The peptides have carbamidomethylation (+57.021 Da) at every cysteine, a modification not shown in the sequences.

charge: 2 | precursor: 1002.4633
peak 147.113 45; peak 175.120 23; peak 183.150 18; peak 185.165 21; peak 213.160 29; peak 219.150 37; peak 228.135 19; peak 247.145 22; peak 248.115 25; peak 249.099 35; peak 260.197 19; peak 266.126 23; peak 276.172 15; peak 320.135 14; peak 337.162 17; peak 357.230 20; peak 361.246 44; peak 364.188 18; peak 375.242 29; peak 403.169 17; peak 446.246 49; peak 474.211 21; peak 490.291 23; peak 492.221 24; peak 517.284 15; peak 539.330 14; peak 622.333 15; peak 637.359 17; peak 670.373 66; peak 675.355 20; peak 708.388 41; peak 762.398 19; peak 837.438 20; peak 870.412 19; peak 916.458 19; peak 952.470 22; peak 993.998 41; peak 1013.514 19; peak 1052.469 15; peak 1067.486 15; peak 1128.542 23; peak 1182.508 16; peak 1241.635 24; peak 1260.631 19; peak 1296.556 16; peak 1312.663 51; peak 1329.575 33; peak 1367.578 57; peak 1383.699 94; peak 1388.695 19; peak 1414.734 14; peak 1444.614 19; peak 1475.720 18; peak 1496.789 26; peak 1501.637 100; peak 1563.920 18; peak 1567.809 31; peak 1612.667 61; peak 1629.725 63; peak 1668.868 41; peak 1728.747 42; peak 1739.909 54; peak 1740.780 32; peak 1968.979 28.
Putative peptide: FVQGDFDDDEAFETLKK
Estimated confidence: weak
Alternative assignments: none
Observed mass: 2002.912 Da
Assigned peaks: y1 (147.11); a2 (219.15); b2 (247.15); y14 (1629.73); y15-NH3 (1740.78)

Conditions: Species sampled: Streptomyces rimosus subsp. rimosus. Recorded for this sample: material: cells. The peptides result from digestion with trypsin. The instrument was Q Exactive HF. The software merged each recognised isotope cluster into one peak at charge 1.